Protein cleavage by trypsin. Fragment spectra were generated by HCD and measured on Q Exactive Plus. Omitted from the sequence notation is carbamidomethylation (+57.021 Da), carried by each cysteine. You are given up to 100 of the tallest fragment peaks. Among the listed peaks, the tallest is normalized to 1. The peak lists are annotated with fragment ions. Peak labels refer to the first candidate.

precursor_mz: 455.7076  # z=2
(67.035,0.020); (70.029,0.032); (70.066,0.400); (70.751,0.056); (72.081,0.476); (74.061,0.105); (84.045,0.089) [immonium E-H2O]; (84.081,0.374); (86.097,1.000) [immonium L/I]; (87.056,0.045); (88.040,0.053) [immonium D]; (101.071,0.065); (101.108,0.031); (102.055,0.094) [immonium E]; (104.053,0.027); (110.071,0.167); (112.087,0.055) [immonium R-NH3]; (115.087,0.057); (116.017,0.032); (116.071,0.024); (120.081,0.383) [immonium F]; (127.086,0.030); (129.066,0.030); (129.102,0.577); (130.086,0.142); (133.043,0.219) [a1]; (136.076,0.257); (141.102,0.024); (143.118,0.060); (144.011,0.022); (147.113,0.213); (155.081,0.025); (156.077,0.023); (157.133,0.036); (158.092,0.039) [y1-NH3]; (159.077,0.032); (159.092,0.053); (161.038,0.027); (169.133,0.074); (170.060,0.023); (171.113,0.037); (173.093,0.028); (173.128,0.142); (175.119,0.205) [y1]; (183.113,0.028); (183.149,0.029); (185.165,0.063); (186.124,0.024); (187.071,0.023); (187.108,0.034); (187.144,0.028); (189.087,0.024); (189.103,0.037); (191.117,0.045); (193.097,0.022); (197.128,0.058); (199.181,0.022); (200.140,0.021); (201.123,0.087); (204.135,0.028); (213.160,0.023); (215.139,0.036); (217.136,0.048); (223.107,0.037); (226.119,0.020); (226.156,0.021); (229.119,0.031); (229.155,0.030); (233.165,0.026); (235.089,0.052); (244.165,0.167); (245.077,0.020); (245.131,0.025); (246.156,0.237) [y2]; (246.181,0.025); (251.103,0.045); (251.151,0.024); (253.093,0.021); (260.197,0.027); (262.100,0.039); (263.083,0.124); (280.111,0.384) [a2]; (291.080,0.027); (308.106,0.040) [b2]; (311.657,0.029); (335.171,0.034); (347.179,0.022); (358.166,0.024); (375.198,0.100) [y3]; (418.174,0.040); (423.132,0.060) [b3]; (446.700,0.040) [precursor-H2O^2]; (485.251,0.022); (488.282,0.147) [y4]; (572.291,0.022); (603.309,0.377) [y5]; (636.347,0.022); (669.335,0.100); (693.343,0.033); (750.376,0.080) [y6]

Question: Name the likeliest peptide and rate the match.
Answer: CFDIEAR 0.99

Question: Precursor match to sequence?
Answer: Theoretical m/z = 455.7080, thus error = -0.9 ppm.

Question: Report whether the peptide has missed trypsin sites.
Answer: Zero.

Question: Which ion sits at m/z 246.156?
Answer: You are looking at y2 at m/z 246.156, which corresponds to the last 2 residues (AR), charge 1+.

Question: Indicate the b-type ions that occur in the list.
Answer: b2 and b3.